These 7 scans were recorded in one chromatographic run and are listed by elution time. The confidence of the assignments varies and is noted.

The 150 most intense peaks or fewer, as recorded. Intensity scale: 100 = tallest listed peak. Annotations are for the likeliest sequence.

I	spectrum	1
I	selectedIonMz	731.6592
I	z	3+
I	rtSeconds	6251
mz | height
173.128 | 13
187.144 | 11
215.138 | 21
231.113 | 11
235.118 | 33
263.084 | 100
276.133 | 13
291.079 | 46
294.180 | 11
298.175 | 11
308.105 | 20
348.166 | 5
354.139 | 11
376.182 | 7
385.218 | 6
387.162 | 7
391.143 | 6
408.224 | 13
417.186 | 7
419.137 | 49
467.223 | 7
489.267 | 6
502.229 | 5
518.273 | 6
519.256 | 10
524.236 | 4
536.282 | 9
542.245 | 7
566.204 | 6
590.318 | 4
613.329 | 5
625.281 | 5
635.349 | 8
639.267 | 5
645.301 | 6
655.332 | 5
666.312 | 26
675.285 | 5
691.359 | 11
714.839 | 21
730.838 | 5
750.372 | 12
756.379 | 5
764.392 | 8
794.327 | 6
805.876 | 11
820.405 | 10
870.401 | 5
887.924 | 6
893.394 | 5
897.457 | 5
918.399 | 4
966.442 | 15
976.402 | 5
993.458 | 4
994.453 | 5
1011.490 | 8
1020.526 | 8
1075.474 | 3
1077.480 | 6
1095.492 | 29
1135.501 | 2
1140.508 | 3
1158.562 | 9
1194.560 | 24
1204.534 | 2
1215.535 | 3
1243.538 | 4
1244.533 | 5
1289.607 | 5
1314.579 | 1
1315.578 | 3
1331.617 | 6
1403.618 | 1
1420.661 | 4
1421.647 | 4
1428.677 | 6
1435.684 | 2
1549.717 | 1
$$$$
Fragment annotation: y2 +FK 294.180; y3 +N 408.224; y4 +Q 536.282; y5 +V 635.349; y6 +E 764.392; y8 +SD 966.442; y9 +E 1095.492; y10 +V 1194.560; y11 +H 1331.617; y11(2+) 666.312; y12 +P 1428.677; y12(2+) 714.839; y15(2+) +FQA 887.924; b2 +C(+39.99)F 291.079; b3 +Q 419.137; b4 +F 566.204; y4-18 518.273; y4-17 519.256; y9-18 1077.480; y14-17(2+) 805.876; a2 263.084; a3 391.143; int PH 235.118; int FQ 276.133
Candidates, best first:
  C(+39.99)FQFQAPHVESDEVQNFK [medium, 75%]
  another sequence or form [very low, 25%]

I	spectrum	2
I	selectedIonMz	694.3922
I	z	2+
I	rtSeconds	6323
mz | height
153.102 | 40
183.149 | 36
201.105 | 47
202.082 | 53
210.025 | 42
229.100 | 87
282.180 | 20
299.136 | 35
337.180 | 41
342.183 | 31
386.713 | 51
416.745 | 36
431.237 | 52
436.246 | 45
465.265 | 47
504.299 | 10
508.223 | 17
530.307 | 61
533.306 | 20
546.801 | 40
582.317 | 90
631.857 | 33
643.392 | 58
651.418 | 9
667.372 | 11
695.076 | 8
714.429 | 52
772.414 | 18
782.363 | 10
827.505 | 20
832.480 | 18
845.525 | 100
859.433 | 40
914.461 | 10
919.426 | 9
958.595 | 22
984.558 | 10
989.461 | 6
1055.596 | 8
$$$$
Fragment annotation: y6 651.418; y8 +PP 845.525; b2 +SN 202.082; b3 +P 299.136
Candidates, best first:
  SNPMLPPHVVLAI [medium, 75%]
  another sequence or form [very low, 25%]

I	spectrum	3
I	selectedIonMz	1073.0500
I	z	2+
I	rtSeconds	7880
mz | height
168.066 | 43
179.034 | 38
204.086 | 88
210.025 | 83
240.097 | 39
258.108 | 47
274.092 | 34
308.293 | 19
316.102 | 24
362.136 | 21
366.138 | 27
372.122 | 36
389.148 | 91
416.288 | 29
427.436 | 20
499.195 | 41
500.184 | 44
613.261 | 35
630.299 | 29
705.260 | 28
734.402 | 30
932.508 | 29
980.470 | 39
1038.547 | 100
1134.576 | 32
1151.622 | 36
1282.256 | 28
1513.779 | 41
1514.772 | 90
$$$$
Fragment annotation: y4 416.288; y10 1038.547; y11 +L 1151.622; y14 +SQF 1513.779; b3 +QME 389.148; b5 +QI 630.299; b3-17 372.122; b4-18 499.195; b4-17 500.184; b5-17 613.261; y14 isotope 1514.772
Candidates, best first:
  QMEQISQFLTAAESYGVIK as its M+2 isotope [fairly high, 85%]
  another sequence or form [very low, 15%]

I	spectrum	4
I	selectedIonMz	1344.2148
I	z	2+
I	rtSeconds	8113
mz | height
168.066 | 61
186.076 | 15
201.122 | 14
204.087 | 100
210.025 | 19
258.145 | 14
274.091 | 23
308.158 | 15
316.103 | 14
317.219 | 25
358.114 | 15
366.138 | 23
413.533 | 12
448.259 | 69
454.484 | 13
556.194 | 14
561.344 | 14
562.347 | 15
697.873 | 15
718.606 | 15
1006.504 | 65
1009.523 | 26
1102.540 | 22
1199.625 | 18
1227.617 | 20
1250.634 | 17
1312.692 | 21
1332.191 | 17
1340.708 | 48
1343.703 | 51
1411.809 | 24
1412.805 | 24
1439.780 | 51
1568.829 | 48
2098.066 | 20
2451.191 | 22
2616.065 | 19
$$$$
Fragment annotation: y3 +LGK 317.219; y4 +M 448.259; y5 +L 561.344; b8 1009.523; b10 +FA 1227.617; b11 +I 1340.708; b12 +V 1439.780; b13 +E 1568.829; b18(2+) 1006.504; y5 isotope 562.347
Candidates, best first:
  FTVNRPFFFAIVEGNSNAILMLGK as its M+2 isotope [fairly high, 90%]

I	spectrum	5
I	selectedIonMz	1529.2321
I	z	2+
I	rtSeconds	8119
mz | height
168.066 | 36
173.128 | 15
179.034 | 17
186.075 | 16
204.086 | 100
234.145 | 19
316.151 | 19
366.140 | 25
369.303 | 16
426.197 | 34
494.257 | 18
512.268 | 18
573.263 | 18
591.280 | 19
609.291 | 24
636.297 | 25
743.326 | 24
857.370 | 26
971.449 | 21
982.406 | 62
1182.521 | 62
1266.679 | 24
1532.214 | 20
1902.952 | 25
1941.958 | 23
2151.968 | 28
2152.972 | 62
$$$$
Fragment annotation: y2 +SK 234.145; y5 +TWD 636.297; y7 +C(+57.02)W 982.406; y9 +SI 1182.521; y17 2151.968; b6 591.280; b5-18 426.197; b6-18 573.263; int SLD 316.151; y17 isotope 2152.972
Candidates, best first:
  GASLDFISLPDSKNEWISIC(+57.02)WTWDSK as its M+2 isotope [low, 55%]
  GASLDFISLPDSKN(+0.98)EWISIC(+57.02)WTWDSK as its M+1 isotope [very low, 5%]
  another sequence or form [low, 40%]
The extra dalton could be deamidation or an isotope peak.

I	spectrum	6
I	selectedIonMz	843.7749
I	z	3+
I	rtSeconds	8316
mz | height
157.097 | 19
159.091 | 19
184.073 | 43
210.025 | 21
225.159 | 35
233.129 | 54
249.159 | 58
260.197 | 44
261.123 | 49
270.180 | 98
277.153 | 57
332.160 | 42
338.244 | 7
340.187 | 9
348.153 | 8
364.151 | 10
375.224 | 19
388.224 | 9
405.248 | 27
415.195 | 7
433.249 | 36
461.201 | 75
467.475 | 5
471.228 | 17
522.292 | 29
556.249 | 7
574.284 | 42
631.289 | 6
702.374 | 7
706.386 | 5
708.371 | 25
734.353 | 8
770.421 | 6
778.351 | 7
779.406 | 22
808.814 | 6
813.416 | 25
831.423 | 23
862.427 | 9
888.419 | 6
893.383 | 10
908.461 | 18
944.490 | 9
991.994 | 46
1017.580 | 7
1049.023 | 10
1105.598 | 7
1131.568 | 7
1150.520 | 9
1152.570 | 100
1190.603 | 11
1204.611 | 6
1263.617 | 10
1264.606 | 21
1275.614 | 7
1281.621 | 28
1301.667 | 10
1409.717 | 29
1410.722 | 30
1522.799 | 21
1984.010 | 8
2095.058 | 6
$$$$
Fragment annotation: y2 +LK 260.197; y3 +D 375.224; y4 +F 522.292; y5 +W 708.371; y6 +A 779.406; y7 +E 908.461; y9 +PF 1152.570; y10 +E 1281.621; y11 +K 1409.717; y12 +I 1522.799; y16(2+) 991.994; b2 +GV 157.097; b3 +I 270.180; b4 +Y 433.249; y10-18 1263.617; y10-17 1264.606; a4 405.248; int PY-28 233.129; int IY-28 249.159; int PY 261.123; int IY 277.153; int PYA 332.160; int FEA 348.153; int YAE 364.151; int PYAE 461.201; int PYAEI 574.284; int PFEAW 631.289; int PFEAWF 778.351; W immonium 159.091; y11 isotope 1410.722
Candidates, best first:
  GVIYLPYAEIKEPFEAWFDLK as its M+1 isotope [high, 99%]

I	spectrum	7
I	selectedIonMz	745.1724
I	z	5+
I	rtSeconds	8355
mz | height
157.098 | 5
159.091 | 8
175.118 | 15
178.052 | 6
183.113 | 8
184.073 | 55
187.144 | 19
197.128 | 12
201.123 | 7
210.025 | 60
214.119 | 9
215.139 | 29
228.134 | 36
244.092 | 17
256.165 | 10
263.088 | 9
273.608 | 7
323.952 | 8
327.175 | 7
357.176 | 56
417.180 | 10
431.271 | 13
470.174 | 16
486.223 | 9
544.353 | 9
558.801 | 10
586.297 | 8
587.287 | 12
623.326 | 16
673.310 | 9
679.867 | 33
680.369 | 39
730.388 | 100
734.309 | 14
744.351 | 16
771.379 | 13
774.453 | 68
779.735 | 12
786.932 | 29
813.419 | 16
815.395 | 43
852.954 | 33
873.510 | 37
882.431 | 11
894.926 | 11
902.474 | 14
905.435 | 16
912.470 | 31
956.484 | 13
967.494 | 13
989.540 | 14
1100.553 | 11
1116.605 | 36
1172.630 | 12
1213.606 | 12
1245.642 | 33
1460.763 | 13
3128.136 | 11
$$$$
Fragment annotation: y1 +R 175.118; y3 +QK 431.271; y4 +L 544.353; y6 +TE 774.453; y7 +V 873.510; y9 +NE 1116.605; y9(2+) 558.801; y10 +E 1245.642; y10(2+) 623.326; y11(2+) +L 679.867; y12(2+) +T 730.388; y13(2+) +I 786.932; y24(3+) 912.470; b2 +IN 228.134; b3 +E 357.176; y20-17(2+) 1172.630; int VT-18 183.113; int IT-28 187.144; int IT-18 197.128; int VT 201.123; int IT 215.139; int NE 244.092; int MM 263.088; y11(2+) isotope 680.369
Candidates, best first:
  INELEGNSEGSDDSKIVVMMITLENEVTELQKR as its M+1 isotope [fairly high, 85%]
  another sequence or form [very low, 15%]

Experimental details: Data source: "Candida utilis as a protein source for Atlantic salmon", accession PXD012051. The material is from Salmo salar. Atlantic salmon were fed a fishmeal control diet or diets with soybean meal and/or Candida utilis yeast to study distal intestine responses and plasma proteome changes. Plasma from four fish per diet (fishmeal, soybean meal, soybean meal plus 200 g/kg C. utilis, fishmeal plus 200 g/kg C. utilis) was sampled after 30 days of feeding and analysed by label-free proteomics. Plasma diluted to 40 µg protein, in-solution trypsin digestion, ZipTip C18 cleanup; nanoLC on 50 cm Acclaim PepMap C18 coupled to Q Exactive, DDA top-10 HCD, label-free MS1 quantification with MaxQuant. Recorded for this sample: material: blood plasma. Peptides were generated by digestion with trypsin. MS instrument: Q Exactive.